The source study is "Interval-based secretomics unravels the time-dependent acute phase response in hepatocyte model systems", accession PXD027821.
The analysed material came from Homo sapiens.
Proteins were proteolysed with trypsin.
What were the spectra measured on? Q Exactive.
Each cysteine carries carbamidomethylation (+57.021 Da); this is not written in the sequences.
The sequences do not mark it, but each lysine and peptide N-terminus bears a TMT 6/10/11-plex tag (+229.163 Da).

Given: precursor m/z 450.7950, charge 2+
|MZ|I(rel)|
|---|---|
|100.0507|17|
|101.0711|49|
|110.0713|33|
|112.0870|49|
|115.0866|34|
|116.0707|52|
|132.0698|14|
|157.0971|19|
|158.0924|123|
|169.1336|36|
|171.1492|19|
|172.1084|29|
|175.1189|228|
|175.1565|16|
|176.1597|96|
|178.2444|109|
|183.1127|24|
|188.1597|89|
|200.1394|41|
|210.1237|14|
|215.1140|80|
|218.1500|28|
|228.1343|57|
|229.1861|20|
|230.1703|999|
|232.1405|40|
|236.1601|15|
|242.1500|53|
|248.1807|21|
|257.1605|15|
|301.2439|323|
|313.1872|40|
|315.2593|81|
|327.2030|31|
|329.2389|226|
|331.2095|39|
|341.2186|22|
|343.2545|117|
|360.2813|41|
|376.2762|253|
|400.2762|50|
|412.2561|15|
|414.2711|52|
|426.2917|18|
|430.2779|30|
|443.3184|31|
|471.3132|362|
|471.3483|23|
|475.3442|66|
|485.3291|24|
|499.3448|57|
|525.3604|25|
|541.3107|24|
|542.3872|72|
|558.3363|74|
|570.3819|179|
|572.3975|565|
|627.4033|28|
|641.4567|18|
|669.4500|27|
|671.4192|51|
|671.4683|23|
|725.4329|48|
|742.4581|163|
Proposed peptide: AVAVGVR
Match confidence: fairly confident
Competing matches: none close
Modified residues: only the fixed ones | Chemical formula: C37[13C]4H74N11[15N]O10 | Monoisotopic mass: 899.5755 Da | Intensity explained: 39% | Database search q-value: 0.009 | Source protein: Isoform 2 of N-alpha-acetyltransferase 38, NatC auxiliary subunit (NAA38, Q9BRA0-2) | Position in protein: 2-8 | Protein's organism: Homo sapiens | Neutral mass: 899.575 Da | Residues the ladder does not order: A1-V2
Identified fragments: imm. R-NH3 112.0870; y1-NH3 158.0924; y1 175.1189; cleaved tag 230.1703; y2-NH3 257.1605; y3 331.2095; b2 400.2762; y4 430.2779; a3 443.3184; b3 471.3132; a4 542.3872; b4 570.3819; b5 627.4033